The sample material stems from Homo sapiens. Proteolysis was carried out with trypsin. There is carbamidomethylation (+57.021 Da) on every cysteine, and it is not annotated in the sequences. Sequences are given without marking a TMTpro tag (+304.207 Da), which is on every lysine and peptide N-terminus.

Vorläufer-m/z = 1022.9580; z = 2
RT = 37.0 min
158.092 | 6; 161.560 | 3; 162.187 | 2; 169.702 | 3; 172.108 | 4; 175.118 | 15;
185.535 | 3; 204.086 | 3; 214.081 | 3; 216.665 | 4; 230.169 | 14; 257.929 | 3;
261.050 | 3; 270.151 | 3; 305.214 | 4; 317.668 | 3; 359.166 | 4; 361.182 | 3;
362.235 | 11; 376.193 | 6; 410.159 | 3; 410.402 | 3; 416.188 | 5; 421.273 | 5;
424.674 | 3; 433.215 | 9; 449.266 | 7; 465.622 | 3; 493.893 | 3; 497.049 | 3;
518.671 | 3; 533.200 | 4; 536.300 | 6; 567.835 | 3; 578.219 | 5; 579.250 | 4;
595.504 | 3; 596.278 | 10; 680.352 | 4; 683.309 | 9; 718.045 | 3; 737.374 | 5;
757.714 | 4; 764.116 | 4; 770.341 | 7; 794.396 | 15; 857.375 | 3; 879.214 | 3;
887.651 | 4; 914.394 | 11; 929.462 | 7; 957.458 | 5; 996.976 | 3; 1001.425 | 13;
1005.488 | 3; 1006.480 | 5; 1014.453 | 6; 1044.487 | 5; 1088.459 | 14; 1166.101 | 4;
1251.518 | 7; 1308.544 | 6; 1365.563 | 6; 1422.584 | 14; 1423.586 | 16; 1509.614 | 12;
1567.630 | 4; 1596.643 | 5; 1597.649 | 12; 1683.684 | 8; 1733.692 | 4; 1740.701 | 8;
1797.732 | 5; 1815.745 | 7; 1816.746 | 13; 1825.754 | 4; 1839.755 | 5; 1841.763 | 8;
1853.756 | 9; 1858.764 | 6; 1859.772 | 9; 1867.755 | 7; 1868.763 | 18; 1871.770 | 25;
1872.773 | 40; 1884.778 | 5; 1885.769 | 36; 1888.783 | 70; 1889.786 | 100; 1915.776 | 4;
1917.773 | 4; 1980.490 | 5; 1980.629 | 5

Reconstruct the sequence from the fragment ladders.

Precursor: m/z 1022.9580; charge: 2+; neutral mass: 2043.901 Da.

From a start of water plus a proton (19.018), the y ions read from the C-terminal end:
y1 175.118: +156.100 = R
y(n) 376.193: +201.075 = a gap, perhaps N + S
y(n) 433.215: +57.022 = G
y(n) 596.278: +163.063 = Y
y(n) 683.309: +87.031 = S
y(n) 770.341: +87.032 = S
y(n) 857.375: +87.034 = S
y(n) 914.394: +57.019 = G
y(n) 1001.425: +87.031 = S
y(n) 1088.459: +87.034 = S
y(n) 1251.518: +163.059 = Y
y(n) 1308.544: +57.026 = G
y(n) 1365.563: +57.019 = G
y(n) 1422.584: +57.021 = G
y(n) 1509.614: +87.030 = S
y(n) 1596.643: +87.029 = S
y(n) 1683.684: +87.041 = S
What is left from the last y ion to MH+: 361.22 = G with the terminal +304.21

b series, read from the N-terminus, starting from a proton (1.007):
b1 362.235: +361.228 = G with the terminal +304.21
b2 449.266: +87.031 = S
b3 536.300: +87.034 = S
b5 680.352: +144.052 = a gap, perhaps G + S
b6 737.374: +57.022 = G
b7 794.396: +57.022 = G
b8 957.458: +163.062 = Y
b9 1044.487: +87.029 = S

Result: GSSSGGGYSSGSSSYG[gap 201.075]R, incomplete where a mass is shown.

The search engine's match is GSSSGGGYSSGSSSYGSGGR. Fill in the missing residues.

SGG accounts for the 201.075 gap (calc. 201.075).
Total: 2043.905 Da calculated, 2043.901 Da from the precursor.

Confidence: confident
Explained peaks: {"158.092": "y1-NH3", "175.118": "y1", "305.214": "cleaved tag", "359.166": "y4-NH3", "362.235": "b1", "376.193": "y4", "416.188": "y5-NH3", "421.273": "a2", "433.215": "y5", "449.266": "b2", "536.300": "b3", "579.250": "y6-NH3", "596.278": "y6", "680.352": "b5", "683.309": "y7", "737.374": "b6", "770.341": "y8", "794.396": "b7", "857.375": "y9", "914.394": "y10", "929.462": "a8", "957.458": "b8", "1001.425": "y11", "1014.453": "p-NH3 2+", "1044.487": "b9", "1088.459": "y12", "1251.518": "y13", "1308.544": "y14", "1365.563": "y15", "1422.584": "y16", "1423.586": "y16 M+1", "1509.614": "y17", "1596.643": "y18", "1683.684": "y19"}